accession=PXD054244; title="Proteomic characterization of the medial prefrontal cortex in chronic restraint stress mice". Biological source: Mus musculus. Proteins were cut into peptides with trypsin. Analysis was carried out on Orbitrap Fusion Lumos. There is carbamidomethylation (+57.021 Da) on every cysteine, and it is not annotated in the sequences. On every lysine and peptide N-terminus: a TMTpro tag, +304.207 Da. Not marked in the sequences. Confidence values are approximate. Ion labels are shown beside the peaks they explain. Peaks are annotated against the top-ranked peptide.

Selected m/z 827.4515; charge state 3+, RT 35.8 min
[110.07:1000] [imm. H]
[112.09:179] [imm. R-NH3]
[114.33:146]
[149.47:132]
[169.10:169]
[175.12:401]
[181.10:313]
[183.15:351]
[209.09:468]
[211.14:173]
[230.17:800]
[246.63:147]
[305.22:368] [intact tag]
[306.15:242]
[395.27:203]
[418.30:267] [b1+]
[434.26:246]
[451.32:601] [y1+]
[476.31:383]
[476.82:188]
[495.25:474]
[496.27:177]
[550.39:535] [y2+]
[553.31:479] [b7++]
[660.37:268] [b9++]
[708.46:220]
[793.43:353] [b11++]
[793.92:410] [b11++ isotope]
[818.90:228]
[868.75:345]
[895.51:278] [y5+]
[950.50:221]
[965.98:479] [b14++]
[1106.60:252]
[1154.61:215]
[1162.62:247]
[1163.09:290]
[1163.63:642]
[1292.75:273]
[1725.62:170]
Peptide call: LGLMRDDTLHETEDVK 90%
Mods: only the fixed ones
Calculated monoisotopic mass: 2479.3238 Da
Mass error: +3.6 ppm
Explained intensity: 39%
Backbone bonds with an ion: 6 of 15
Measured neutral mass: 2479.333 Da